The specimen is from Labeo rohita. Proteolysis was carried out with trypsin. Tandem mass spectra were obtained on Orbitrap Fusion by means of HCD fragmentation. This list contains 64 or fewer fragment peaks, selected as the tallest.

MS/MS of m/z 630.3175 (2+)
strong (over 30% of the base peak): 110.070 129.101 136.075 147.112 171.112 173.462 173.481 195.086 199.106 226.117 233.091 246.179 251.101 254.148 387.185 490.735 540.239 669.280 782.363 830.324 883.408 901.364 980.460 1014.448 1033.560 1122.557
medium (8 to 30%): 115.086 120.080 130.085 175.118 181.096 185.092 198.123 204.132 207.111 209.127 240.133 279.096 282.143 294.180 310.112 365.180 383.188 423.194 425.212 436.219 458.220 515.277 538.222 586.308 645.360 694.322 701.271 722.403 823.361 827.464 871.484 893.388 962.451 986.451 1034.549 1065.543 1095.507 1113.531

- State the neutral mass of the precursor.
  1258.620 Da, where the mass equals 2 times (m/z − 1.00728).

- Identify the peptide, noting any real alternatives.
  HGDIDYEAIVK
Reliability: 0.99

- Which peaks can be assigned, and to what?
  901.364	b(8)
129.101	y(1)-18
136.075	imm(Y)
110.070	imm(H)
147.112	y(1)
246.179	y(2)
1014.448	b(9)
195.086	b(2)
830.324	b(7)
1122.557	y(10)
130.085	y(1)-17
538.222	b(5)
310.112	b(3)
423.194	b(4)
1095.507	b(10)-18
1065.543	y(9)
986.451	a(9)
722.403	y(6)

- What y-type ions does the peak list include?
  y1, y2, y6, y9 and y10.